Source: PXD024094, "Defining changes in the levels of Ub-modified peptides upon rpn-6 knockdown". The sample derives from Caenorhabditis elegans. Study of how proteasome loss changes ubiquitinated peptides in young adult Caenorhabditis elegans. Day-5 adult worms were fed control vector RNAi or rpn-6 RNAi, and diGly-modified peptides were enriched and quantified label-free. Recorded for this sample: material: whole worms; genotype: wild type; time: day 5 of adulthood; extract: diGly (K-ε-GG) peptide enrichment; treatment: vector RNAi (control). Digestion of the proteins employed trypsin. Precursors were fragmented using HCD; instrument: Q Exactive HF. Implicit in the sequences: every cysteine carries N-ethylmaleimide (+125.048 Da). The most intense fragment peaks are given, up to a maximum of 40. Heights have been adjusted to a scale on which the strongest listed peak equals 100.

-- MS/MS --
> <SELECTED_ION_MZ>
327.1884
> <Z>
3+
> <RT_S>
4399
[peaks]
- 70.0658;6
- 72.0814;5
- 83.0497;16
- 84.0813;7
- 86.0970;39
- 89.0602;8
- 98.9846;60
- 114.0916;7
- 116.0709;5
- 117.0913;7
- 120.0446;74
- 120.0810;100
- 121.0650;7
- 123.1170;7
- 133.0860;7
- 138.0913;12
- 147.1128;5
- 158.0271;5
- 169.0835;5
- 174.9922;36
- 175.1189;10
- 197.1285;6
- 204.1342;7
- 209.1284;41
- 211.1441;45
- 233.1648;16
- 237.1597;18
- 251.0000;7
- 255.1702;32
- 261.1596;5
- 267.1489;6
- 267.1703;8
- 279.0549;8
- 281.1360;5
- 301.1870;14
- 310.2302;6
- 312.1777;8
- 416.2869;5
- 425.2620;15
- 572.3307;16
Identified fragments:
175.1189,y1 +R
312.1777,y2 +H
425.2620,y3 +L
572.3307,y4 +F
261.1596,b2 +FL
233.1648,a2
86.0970,imm L/I
120.0810,imm F
Candidates, best first:
  FLFFLHR 0.98
Elemental formula: C51H70N12O8
Monoisotopic mass: 978.5440 Da
Precursor error: -0.6 ppm
Matched intensity: 30%
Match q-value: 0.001
From protein: DENN domain type RAB GEF (denn-4, U4PBM1)
Residues: 349-355
Protein's organism: Caenorhabditis elegans
Residues whose order the peaks leave open: F1-L2